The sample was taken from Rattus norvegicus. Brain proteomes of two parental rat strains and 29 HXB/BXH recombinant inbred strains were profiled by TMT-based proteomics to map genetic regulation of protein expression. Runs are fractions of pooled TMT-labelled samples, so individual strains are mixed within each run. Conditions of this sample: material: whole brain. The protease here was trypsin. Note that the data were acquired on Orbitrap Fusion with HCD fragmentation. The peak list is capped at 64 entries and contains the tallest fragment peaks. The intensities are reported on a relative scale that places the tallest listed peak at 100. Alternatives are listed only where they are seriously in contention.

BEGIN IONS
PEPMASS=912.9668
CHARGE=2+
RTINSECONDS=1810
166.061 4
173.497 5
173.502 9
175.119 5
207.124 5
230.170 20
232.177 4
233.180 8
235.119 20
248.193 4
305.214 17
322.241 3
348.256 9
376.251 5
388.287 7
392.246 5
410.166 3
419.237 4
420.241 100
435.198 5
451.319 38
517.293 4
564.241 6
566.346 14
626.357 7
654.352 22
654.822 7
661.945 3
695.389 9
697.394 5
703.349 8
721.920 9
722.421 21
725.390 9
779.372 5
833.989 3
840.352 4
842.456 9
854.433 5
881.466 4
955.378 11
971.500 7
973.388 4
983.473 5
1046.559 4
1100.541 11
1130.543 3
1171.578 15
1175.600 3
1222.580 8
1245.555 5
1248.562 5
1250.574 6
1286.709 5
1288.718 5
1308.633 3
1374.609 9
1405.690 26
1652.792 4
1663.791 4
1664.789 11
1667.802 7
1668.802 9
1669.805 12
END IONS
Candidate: [+304.2071]-DPHAEEFEDK[+304.2071] (99%)
Modifications: a TMTpro tag on the N-terminus and a TMTpro tag on K10; Molecular formula: C68[13C]14H123N15[15N]4O27; Precursor mass error: +0.2 ppm; Explained intensity: 61%; Measured neutral mass: 1823.919 Da; Order not shown by the fragments: none
Peak assignments:
207.124 → int PH-CO
235.119 → int PH
305.214 → intact tag
392.246 → a1
420.241 → b1
435.198 → int PHAE
451.319 → y1
517.293 → b2
564.241 → int PHAEE
566.346 → y2
626.357 → a3
654.352 → b3
654.822 → y8++
695.389 → y3
697.394 → a4
703.349 → y9++
725.390 → b4
842.456 → y4
854.433 → b5
971.500 → y5
983.473 → b6
1100.541 → y6
1130.543 → b7
1171.578 → y7
1308.633 → y8
1374.609 → b9
1405.690 → y9